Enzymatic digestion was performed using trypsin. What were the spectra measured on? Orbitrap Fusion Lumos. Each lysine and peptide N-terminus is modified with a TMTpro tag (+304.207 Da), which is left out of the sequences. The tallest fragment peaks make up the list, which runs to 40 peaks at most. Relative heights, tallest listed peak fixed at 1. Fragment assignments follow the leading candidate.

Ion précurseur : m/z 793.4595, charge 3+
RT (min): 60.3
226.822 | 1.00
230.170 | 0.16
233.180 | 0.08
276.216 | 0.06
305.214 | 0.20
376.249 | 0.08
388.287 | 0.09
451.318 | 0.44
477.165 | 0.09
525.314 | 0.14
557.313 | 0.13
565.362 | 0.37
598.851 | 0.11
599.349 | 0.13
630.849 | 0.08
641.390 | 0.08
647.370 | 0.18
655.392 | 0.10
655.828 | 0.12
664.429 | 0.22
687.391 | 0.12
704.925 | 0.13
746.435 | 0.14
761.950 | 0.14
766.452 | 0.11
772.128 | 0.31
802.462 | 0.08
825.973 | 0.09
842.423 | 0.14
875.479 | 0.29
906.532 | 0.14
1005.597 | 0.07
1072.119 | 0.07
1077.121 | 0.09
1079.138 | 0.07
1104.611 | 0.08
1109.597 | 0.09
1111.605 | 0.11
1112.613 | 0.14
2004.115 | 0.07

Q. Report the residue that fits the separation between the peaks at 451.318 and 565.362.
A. The gap comes to 114.044. The residue that fits is asparagine (N), residue mass 114.043.

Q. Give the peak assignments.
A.
  451.32 y1 +K
  565.36 y2 +N
  664.43 y3 +V
  906.53 y5 +NQ
  1005.60 y6 +V
  557.31 b5^2
  630.85 b6^2 +F
  687.39 b7^2 +I
  772.13 p-64^3
  305.21 tag ion

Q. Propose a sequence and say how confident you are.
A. M(ox)GKGDFIVNQVNK (very high)

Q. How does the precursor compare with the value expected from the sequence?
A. Calc. m/z 793.4609, error -1.8 ppm.